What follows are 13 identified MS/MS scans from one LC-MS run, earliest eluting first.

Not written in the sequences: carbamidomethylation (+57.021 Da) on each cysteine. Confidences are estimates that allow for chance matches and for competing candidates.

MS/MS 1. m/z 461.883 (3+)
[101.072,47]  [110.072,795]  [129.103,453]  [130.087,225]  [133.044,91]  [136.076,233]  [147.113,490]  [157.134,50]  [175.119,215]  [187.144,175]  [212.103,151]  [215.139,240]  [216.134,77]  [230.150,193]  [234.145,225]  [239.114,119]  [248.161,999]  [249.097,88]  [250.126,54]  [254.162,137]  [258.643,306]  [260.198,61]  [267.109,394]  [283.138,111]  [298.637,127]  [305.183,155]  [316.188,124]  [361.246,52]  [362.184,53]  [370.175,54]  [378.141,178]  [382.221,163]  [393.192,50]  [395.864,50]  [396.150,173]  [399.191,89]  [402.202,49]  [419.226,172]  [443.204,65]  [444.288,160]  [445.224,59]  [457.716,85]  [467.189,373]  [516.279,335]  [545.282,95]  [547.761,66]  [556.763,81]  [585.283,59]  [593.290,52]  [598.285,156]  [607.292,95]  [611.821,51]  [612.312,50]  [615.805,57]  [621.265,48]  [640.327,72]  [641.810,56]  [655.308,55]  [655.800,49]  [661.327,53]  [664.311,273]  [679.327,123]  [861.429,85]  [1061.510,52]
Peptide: RPQYCSETQSK
Probability correct: 99%
Bond coverage: 6 of 10
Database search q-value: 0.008
Peak assignments: y1 = 147.113; y1-H2O = 129.103; immonium Y = 136.076; y1-NH3 = 130.087; y2 = 234.145; b3 = 382.221; b2 = 254.162; y6 = 679.327; b4 = 545.282; immonium C(cam) = 133.044; y2-H2O = 216.134; immonium Q = 101.072
Probable co-eluting peptide: HEEAPGHRPTTNPNASK/4 at m/z 461.48, with b2 = 267.109; y3 = 305.183; b3 = 396.150; y4 = 419.226; b4 = 467.189; y5 = 516.279; b6 = 621.265

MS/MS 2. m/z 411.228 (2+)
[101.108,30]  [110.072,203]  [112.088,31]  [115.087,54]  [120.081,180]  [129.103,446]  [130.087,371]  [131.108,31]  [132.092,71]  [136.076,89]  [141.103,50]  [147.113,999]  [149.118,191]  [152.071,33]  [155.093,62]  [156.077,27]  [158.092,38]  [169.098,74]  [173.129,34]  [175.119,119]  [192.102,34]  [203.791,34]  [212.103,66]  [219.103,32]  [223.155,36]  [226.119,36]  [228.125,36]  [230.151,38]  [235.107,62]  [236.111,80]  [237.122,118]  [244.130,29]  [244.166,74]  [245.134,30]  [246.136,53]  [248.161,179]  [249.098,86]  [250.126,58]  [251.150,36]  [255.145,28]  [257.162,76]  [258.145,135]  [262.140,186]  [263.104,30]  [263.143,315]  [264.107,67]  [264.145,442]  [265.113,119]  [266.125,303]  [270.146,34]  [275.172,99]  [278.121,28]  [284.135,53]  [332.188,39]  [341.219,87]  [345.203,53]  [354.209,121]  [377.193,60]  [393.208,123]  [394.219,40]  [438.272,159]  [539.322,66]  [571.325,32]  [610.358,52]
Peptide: GGPATPPPK
Probability correct: 99%
Bond coverage: 7 of 8
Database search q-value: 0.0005
Peak assignments: y1 = 147.113; y1-H2O = 129.103; y1-NH3 = 130.087; y4 = 438.272; y7²⁺ = 354.209; y3 = 341.219; y2 = 244.166; y5 = 539.322; b3 = 212.103; y7-H2O²⁺ = 345.203; y6 = 610.358; internal GPA = 226.119; internal PAT = 270.146; immonium K = 101.108

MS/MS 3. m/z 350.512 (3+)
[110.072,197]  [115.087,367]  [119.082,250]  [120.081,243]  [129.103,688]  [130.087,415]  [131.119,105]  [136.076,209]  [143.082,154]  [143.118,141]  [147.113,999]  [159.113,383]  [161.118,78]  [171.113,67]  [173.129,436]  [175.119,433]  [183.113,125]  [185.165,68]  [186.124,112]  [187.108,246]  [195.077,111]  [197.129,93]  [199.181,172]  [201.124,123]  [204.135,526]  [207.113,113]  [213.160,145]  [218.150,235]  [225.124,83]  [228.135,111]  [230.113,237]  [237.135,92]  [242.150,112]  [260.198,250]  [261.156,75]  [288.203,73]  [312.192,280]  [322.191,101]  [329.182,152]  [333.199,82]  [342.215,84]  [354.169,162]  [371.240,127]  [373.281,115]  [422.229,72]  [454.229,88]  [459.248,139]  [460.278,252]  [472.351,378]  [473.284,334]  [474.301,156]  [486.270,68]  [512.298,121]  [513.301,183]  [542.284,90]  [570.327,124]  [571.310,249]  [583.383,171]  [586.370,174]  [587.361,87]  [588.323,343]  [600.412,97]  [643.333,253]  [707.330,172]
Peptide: AASLTM[+15.9949]HFR
Probability correct: 99%
Bond coverage: 6 of 8
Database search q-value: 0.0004
Peak assignments: y1 = 175.119; a2 = 115.087; y5-CH4SO = 643.333; immonium F = 120.081; b3 = 230.113; immonium H = 110.072; y5 = 707.330; y5²⁺ = 354.169; b2 = 143.082; y3 = 459.248; y2 = 322.191; y4-CH4SO = 542.284; y7²⁺ = 454.229; y7-CH4SO²⁺ = 422.229

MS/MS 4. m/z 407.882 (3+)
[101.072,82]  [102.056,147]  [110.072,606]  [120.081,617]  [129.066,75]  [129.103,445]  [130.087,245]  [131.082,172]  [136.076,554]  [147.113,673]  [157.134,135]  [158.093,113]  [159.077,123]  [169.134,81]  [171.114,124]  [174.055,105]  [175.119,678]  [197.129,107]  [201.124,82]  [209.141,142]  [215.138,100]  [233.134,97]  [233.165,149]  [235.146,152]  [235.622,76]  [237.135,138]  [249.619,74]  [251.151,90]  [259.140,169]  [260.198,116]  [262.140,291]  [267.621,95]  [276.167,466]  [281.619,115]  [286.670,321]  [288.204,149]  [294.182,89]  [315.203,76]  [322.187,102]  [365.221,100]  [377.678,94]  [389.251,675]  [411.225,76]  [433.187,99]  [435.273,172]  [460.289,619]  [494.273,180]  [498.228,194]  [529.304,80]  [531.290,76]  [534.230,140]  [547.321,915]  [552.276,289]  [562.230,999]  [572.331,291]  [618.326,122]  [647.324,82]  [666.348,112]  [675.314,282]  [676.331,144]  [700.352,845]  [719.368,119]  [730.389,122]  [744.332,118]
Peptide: M[+15.9949]REELSALTR
Probability correct: 99%
Bond coverage: 7 of 9
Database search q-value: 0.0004
Peak assignments: b4 = 562.230; y5 = 547.321; y1 = 175.119; y3 = 389.251; y4 = 460.289; y2 = 276.167; b5 = 675.314; b4-CH4SO = 498.228; y2-NH3 = 259.140; immonium E = 102.056; b6-H2O = 744.332; b4²⁺ = 281.619; y1-NH3 = 158.093; b3 = 433.187; a5 = 647.324

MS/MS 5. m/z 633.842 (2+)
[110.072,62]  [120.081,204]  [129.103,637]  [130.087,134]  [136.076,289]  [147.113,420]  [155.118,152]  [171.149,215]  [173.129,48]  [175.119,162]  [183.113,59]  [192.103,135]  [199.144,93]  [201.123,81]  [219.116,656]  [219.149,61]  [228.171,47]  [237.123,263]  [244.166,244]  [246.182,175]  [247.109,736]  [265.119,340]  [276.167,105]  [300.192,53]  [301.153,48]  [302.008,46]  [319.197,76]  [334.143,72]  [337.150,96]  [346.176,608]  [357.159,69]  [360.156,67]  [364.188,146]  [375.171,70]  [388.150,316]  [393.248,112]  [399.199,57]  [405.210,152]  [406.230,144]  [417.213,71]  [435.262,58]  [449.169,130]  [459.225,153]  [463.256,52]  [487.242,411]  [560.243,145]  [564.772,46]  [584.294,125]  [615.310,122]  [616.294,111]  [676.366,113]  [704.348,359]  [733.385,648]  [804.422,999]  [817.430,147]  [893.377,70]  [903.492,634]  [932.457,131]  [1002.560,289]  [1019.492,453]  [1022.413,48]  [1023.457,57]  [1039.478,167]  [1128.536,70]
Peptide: YTVVAGGNVSTAK
Probability correct: 99%
Bond coverage: 8 of 12
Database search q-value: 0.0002
Peak assignments: y9 = 804.422; b2-H2O = 247.109; y8 = 733.385; y1-H2O = 129.103; y10 = 903.492; b3-H2O = 346.176; y1 = 147.113; b2 = 265.119; y11 = 1002.560; immonium Y = 136.076; a2 = 237.123; internal VV-CO = 171.149; b3 = 364.188; y4 = 406.230; y1-NH3 = 130.087; y7 = 676.366; internal VV = 199.144; y2-NH3 = 201.123; y3 = 319.197; a4 = 435.262; internal TVV = 300.192; b4 = 463.256; internal NVS = 301.153

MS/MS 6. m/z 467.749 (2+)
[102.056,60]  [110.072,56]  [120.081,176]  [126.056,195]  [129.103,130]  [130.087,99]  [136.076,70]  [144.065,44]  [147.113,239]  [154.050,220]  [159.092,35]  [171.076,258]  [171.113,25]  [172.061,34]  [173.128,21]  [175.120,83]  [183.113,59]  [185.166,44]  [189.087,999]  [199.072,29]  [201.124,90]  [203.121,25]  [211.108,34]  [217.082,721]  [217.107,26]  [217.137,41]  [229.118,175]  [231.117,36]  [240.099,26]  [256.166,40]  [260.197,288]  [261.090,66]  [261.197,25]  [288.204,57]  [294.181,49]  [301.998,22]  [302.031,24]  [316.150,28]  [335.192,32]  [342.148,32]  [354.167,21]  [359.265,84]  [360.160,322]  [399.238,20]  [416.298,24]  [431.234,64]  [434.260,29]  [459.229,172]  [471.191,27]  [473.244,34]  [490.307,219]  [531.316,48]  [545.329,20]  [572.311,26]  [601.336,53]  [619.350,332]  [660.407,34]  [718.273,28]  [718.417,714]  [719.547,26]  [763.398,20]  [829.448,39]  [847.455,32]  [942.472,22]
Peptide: SEVEMVIK
Probability correct: 99%
Bond coverage: 7 of 7
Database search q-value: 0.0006
Peak assignments: a2 = 189.087; b2 = 217.082; y6 = 718.417; y5 = 619.350; internal VEM = 360.160; y2 = 260.197; y1 = 147.113; y4 = 490.307; internal EV = 229.118; internal VEMV = 459.229; y1-H2O = 129.103; y1-NH3 = 130.087; internal EV-CO = 201.124; y3 = 359.265; internal EM = 261.090; immonium E = 102.056; y5-H2O = 601.336; y7-H2O = 829.448; internal MV = 231.117; internal EV-H2O = 211.108; internal EMVI = 473.244; internal VEM-H2O = 342.148; y7 = 847.455; b2-H2O = 199.072; b3 = 316.150; internal MV-CO = 203.121

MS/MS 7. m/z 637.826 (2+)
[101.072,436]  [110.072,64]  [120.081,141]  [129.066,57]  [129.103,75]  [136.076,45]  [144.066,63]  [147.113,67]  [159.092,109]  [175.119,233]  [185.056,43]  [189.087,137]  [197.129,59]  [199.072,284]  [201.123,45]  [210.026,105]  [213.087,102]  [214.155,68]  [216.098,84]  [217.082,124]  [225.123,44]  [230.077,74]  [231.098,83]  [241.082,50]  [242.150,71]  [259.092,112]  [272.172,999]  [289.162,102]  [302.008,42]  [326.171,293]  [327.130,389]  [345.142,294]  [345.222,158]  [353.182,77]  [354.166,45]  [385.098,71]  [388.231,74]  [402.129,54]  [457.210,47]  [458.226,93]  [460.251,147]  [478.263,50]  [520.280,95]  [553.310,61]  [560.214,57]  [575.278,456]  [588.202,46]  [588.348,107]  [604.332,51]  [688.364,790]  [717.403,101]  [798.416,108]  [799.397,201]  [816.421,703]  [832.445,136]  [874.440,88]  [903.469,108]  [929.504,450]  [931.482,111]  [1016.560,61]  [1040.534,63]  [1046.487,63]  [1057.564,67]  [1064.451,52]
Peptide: EELADLQETVK
Probability correct: 90%
Bond coverage: 7 of 10
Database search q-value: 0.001
Peak assignments: immonium Q = 101.072; b7 = 799.397; y7 = 832.445; b2 = 259.092; y8 = 903.469; y6 = 717.403; a2 = 231.098; y1-H2O = 129.103; y1 = 147.113; y9 = 1016.560; y5 = 604.332; b2-H2O = 241.082; b3-H2O = 354.166
Probable co-eluting peptide: DNDGWLTSDPR/2 at m/z 638.28, with y1 = 175.119; b2 = 230.077; y2 = 272.172; b4 = 402.129; y5 = 575.278; b5 = 588.202; y6 = 688.364; y7 = 874.440; y9 = 1046.487

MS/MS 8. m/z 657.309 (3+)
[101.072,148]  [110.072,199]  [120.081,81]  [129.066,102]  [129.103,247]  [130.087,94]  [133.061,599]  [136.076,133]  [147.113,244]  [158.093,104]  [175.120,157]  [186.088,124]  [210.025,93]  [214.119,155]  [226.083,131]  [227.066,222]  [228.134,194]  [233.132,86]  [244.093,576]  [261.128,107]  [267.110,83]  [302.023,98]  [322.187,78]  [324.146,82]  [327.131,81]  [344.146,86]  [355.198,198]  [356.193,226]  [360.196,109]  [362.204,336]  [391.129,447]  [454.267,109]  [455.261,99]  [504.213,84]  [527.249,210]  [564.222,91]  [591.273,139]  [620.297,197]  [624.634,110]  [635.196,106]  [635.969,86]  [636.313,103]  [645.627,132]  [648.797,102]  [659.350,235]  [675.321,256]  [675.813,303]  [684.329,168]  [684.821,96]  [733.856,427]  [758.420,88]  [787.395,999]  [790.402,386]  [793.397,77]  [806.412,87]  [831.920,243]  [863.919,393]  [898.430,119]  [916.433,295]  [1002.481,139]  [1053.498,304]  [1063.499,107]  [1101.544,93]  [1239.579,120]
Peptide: DQM[+15.9949]LVQWHEPVNDGGTK
Probability correct: 99%
Bond coverage: 11 of 16
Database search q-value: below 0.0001
Peak assignments: y8 = 787.395; b2 = 244.093; b3 = 391.129; y13²⁺ = 733.856; y15²⁺ = 863.919; y14²⁺ = 790.402; y4 = 362.204; y10 = 1053.498; y12-NH3²⁺ = 675.813; y9 = 916.433; y12-H2O²⁺ = 675.321; y1-H2O = 129.103; y1 = 147.113; y15-CH4SO²⁺ = 831.920; b2-NH3 = 227.066; y10²⁺ = 527.249; immonium H = 110.072; y11²⁺ = 620.297; internal VQ = 228.134; y12²⁺ = 684.329; internal VN = 214.119; immonium Q = 101.072; y6 = 591.273; b2-H2O = 226.083; y11 = 1239.579; y9-H2O = 898.430; internal M[+15.9949]LV = 360.196; internal M[+15.9949]L = 261.128; y1-NH3 = 130.087; internal M[+15.9949]L-CO = 233.132; b4 = 504.213; internal HE = 267.110; internal WH = 324.146; b3-CH4SO = 327.131

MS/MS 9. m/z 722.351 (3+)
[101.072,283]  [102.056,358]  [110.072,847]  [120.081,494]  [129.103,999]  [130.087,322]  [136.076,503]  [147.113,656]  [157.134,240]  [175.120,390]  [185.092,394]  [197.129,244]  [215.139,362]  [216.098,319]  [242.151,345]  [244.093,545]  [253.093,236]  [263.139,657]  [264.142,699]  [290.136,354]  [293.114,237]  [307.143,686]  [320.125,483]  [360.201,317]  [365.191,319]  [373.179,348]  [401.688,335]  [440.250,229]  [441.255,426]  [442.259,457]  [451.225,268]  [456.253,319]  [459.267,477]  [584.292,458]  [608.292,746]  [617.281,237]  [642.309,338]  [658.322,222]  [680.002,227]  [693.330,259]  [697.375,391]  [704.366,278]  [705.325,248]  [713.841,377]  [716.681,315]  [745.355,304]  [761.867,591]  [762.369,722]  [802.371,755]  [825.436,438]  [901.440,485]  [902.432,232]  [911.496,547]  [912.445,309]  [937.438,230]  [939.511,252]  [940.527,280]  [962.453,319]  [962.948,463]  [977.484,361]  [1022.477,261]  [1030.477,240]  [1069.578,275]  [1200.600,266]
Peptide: AGLTNWHAGNIEVGHGMICK
Probability correct: 99%
Bond coverage: 11 of 19
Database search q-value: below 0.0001
Peak assignments: y1-H2O = 129.103; immonium H = 110.072; y7 = 802.371; y5 = 608.292; b7-H2O = 762.369; y2 = 307.143; y1 = 147.113; y14²⁺ = 761.867; y8 = 901.440; y17²⁺ M+1 = 962.948; immonium E = 102.056; y6²⁺ = 373.179; b3 = 242.151; y7²⁺ = 401.688; y1-NH3 = 130.087; y17²⁺ = 962.453; precursor-NH3³⁺ = 716.681; y6 = 745.355; a2 = 101.072; y8²⁺ = 451.225; b10 = 1022.477; y13²⁺ = 693.330; y9 = 1030.477

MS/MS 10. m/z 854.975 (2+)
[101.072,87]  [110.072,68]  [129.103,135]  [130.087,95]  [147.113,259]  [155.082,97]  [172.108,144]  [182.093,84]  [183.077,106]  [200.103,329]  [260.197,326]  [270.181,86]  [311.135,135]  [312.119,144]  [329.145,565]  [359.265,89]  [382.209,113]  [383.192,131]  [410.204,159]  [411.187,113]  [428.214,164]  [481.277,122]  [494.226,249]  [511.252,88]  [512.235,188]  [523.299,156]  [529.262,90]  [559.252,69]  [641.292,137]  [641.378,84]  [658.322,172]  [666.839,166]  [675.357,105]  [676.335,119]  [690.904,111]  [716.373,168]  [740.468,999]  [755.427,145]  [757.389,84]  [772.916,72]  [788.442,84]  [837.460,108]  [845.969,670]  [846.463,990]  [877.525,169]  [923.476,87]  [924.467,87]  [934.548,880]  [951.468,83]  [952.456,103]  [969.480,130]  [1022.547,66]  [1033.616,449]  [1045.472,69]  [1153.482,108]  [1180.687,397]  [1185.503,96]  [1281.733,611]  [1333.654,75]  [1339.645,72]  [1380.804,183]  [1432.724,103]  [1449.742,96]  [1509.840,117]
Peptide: QAEVTFVGHPGNLVIK
Probability correct: 99%
Bond coverage: 11 of 15
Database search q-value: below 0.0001
Peak assignments: y7 = 740.468; precursor-NH3²⁺ = 846.463; y9 = 934.548; precursor-H2O²⁺ = 845.969; y12 = 1281.733; b3 = 329.145; y10 = 1033.616; y11 = 1180.687; b2 = 200.103; y2 = 260.197; y1 = 147.113; b5-NH3 = 512.235; y13 = 1380.804; b6-H2O = 658.322; y8 = 877.525; b14-H2O²⁺ = 716.373; b13-H2O²⁺ = 666.839; b4 = 428.214; b4-H2O = 410.204; y14²⁺ = 755.427; b3-NH3 = 312.119; a2 = 172.108; y1-H2O = 129.103; b3-H2O = 311.135; b9 = 969.480; internal PGNLV = 481.277; b6 = 676.335; y14 = 1509.840; internal PGNL = 382.209; b4-NH3 = 411.187; y13²⁺ = 690.904; b2-NH3 = 183.077; b14-NH3 = 1432.724; b9-NH3 = 952.456; internal PG = 155.082; b14 = 1449.742; y1-NH3 = 130.087; b5 = 529.262; y3 = 359.265; b5-H2O = 511.252; a1 = 101.072; b2-H2O = 182.093; b7-H2O = 757.389; b9-H2O = 951.468; b13-NH3 = 1333.654; b15-H2O²⁺ = 772.916; immonium H = 110.072

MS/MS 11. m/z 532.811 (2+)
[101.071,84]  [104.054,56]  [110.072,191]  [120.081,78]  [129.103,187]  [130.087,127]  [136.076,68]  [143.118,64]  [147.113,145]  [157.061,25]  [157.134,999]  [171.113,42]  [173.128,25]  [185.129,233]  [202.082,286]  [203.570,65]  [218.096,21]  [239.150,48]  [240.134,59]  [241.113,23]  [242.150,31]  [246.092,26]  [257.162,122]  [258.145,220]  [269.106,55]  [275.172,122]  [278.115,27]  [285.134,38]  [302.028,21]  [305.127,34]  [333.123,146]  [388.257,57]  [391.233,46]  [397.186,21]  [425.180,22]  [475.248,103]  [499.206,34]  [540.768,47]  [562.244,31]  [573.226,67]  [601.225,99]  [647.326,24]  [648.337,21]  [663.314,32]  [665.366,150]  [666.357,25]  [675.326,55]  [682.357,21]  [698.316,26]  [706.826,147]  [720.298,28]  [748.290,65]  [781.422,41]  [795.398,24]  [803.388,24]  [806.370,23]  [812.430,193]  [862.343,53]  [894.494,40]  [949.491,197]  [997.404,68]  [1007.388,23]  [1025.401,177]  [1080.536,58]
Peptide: AVIVQYPFK
Probability correct: 90%
Bond coverage: 5 of 8
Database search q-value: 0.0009
Peak assignments: y1-H2O = 129.103; y1 = 147.113; y1-NH3 = 130.087; immonium Q = 101.071; immonium F = 120.081; immonium Y = 136.076; a2 = 143.118; y3 = 391.233; b2 = 171.113; y6 = 781.422; y7 = 894.494; y5 = 682.357

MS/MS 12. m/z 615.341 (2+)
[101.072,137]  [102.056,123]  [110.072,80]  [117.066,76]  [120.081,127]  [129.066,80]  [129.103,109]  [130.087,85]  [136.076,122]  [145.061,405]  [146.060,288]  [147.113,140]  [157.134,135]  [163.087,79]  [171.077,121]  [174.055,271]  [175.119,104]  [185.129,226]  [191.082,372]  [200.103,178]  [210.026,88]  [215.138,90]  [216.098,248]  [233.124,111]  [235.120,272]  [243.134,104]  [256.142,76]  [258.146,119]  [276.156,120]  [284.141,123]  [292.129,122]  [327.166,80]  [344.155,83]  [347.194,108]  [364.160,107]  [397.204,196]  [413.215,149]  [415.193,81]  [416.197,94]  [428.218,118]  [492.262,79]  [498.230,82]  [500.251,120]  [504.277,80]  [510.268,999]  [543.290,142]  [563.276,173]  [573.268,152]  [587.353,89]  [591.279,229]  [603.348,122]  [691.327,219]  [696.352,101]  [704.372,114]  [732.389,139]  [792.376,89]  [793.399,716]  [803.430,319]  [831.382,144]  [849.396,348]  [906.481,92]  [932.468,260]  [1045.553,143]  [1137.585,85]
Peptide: LALEAEVSELR
Probability correct: 90%
Bond coverage: 7 of 10
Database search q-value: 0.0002
Peak assignments: y7 = 803.430; y8 = 932.468; b2 = 185.129; y9 = 1045.553; y6 = 732.389; a2 = 157.134; immonium E = 102.056; y5 = 603.348; y1 = 175.119; y4 = 504.277

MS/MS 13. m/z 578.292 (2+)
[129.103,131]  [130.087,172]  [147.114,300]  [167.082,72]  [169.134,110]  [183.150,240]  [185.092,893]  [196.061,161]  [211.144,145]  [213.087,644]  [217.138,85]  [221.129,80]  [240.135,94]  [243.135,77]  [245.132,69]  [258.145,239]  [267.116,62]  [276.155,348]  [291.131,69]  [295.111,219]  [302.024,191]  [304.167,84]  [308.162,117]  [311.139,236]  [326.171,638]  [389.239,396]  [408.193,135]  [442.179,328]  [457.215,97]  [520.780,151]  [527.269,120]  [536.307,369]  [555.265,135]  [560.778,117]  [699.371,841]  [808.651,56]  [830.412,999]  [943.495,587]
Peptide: DPLMYFIEK
Probability correct: 99%
Bond coverage: 8 of 8
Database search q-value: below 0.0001
Peak assignments: y6 = 830.412; a2 = 185.092; y5 = 699.371; b2 = 213.087; b3 = 326.171; y7 = 943.495; y3 = 389.239; y4 = 536.307; y2 = 276.155; internal MYF = 442.179; y1 = 147.114; internal PL-CO = 183.150; y2-H2O = 258.145; internal YF = 311.139; internal MY = 295.111; y1-NH3 = 130.087; y8²⁺ = 520.780; internal PL = 211.144; internal LMY = 408.193; internal LMYF = 555.265; y1-H2O = 129.103; b3-H2O = 308.162; b4 = 457.215; internal LM-CO = 217.138; internal IE = 243.135; internal LM = 245.132; internal MY-CO = 267.116

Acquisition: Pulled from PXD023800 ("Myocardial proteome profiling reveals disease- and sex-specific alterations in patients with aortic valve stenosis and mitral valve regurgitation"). Sample organism: Homo sapiens. Left ventricular myocardial biopsies from patients with aortic valve stenosis, mitral valve regurgitation and healthy donor hearts were profiled by label-free proteomics to find disease- and sex-specific protein changes. Individual samples were measured on an Orbitrap Fusion, and a pooled reference peptide mix from all groups was measured on a Q Exactive HF-X. Conditions of this sample: run type: pooled QC; method: Q Exactive HF-X, label-free data-dependent acquisition, unfractionated. Proteins were cut into peptides with trypsin. Dissociation method: HCD.